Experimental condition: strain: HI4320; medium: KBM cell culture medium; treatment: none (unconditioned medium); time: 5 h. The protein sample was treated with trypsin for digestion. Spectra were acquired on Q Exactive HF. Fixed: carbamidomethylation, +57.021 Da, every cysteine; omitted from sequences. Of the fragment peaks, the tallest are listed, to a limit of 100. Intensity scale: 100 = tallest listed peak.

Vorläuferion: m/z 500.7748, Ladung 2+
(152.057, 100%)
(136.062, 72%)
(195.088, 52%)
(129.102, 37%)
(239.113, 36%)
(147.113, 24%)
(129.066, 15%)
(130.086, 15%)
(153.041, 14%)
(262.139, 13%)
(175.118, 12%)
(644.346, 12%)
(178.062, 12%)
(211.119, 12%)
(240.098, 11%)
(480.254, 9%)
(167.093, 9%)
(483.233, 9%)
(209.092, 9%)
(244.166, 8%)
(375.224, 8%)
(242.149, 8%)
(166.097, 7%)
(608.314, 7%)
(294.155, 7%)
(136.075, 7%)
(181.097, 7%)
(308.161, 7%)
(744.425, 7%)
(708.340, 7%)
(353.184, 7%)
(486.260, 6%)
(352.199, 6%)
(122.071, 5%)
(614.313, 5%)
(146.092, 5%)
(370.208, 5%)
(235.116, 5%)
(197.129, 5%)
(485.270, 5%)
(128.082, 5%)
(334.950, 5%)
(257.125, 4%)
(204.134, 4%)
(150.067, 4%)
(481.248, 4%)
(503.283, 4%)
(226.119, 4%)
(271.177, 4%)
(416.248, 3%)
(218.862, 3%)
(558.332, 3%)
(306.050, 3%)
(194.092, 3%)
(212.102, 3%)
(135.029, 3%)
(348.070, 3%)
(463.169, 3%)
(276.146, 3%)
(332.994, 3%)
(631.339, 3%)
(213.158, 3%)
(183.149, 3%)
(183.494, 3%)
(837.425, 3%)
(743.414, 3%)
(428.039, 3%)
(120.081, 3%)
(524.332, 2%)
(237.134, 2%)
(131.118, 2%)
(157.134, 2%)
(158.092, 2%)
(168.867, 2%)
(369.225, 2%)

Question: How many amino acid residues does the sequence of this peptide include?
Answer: 8 residues.

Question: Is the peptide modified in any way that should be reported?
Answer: No, none.

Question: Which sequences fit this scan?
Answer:
1. QQLQQLDK: almost certain, 99%

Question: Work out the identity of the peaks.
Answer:
| m/z | ion |
|---|---|
| 147.113 | y1 |
| 262.139 | y2 |
| 375.224 | y3 |
| 503.283 | y4 |
| 631.339 | y5 |
| 744.425 | y6 |
| 257.125 | b2 |
| 370.208 | b3 |
| 129.102 | y1-H2O |
| 130.086 | y1-NH3 |
| 485.270 | y4-H2O |
| 486.260 | y4-NH3 |
| 614.313 | y5-NH3 |
| 239.113 | b2-H2O |
| 240.098 | b2-NH3 |
| 352.199 | b3-H2O |
| 353.184 | b3-NH3 |
| 480.254 | b4-H2O |
| 608.314 | b5-H2O |

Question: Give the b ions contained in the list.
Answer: b2 and b3.

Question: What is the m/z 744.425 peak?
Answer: m/z 744.425 represents y6, namely the last 6 residues (LQQLDK), charge 1+.